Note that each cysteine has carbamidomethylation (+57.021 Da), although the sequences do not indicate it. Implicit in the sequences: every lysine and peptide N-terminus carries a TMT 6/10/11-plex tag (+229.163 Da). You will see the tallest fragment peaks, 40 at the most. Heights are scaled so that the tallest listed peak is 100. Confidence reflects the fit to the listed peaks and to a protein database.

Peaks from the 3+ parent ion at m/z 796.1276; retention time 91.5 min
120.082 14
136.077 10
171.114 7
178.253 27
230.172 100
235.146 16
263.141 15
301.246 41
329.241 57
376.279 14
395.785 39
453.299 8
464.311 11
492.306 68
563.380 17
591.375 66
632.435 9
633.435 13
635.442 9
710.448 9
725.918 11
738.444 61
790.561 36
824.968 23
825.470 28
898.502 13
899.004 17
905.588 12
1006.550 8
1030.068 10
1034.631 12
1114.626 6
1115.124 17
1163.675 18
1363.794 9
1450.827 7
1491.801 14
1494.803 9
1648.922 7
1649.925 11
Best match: VYVFPTSSIEEDGKK (secure, 99%)
Mods: only the fixed ones; Formula: C101[13C]12H179N20[15N]3O32; Calculated monoisotopic mass: 2385.3400 Da; Precursor mass error: +8.8 ppm; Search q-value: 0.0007; Species: Desulfitobacterium hafniense; Residues the ladder does not order: P5-T6, S8-I9, G13-K14
Ions assigned:
120.082 14 Imm-F
136.077 10 Imm-Y
171.114 7 unknown
178.253 27 unknown
230.172 100 cleaved tag
235.146 16 internal YV-CO
263.141 15 internal YV
301.246 41 a1
329.241 57 b1
376.279 14 y1
395.785 39 y3^2+
453.299 8 y4^2+
464.311 11 a2
492.306 68 b2
563.380 17 a3
591.375 66 b3
632.435 9 unknown
633.435 13 unknown
635.442 9 unknown
710.448 9 a4
725.918 11 y9^2+
738.444 61 b4
790.561 36 y3
824.968 23 y11^2+
825.470 28 y11^2+ 13C
898.502 13 y12^2+
899.004 17 y12^2+ 13C
905.588 12 y4
1006.550 8 unknown
1030.068 10 unknown
1034.631 12 y5
1114.626 6 unknown
1115.124 17 unknown
1163.675 18 y6
1363.794 9 y8
1450.827 7 y9
1491.801 14 unknown
1494.803 9 unknown
1648.922 7 y11
1649.925 11 y11 13C

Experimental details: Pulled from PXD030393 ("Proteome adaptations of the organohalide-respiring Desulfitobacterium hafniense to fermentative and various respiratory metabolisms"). Organism of origin: Desulfitobacterium hafniense DCB-2. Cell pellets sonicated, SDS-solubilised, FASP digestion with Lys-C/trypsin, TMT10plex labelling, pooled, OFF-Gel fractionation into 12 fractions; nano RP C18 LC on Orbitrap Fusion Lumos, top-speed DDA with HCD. Sample conditions: strain: DCB-2; material: cells; extract: OFF-Gel peptide fraction; fraction: 03. The protein sample was treated with trypsin for digestion. Instrument: Orbitrap Fusion Lumos (fragmentation by HCD).